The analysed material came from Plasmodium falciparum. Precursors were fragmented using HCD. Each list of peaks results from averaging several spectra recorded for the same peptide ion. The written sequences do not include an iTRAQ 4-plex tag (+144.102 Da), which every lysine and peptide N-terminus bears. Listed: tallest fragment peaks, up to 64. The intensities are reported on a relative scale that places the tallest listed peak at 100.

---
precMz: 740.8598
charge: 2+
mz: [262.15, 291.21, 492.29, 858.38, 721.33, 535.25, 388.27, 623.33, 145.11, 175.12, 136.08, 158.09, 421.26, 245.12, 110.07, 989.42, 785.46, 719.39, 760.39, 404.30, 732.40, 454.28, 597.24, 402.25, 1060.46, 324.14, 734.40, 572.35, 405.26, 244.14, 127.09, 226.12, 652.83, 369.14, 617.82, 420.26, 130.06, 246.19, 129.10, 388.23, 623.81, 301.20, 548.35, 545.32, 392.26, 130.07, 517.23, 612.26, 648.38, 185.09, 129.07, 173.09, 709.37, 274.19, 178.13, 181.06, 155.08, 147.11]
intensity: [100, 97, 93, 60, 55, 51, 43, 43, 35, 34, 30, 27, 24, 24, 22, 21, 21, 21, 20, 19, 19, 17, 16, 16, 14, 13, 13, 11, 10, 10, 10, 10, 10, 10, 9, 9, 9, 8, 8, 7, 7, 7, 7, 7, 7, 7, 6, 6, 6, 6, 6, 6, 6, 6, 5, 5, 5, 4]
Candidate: IYAMHWGTDSR (0.99)
Mods: only the fixed ones
Molecular formula: C63[13C]3H97N18[15N]O18S
Monoisotopic mass: 1479.7051 Da
Share of listed intensity explained: 60%
Cleavages seen: 8 of 10
Stretches of unproven order: G7-D9
Ions assigned: 110.07 is imm H, 136.08 is imm Y, 145.11 is whole tag, 158.09 is y1-NH3, 175.12 is y1, 244.14 is y2-H2O, 245.12 is y2-NH3, 262.15 is y2, 324.14 is int. HW, 421.26 is b2, 492.29 is b3, 517.23 is y5-H2O, 535.25 is y5, 612.26 is y10++, 623.33 is b4, 721.33 is y6, 732.40 is a5, 760.39 is b5, 858.38 is y7, 989.42 is y8, 1060.46 is y9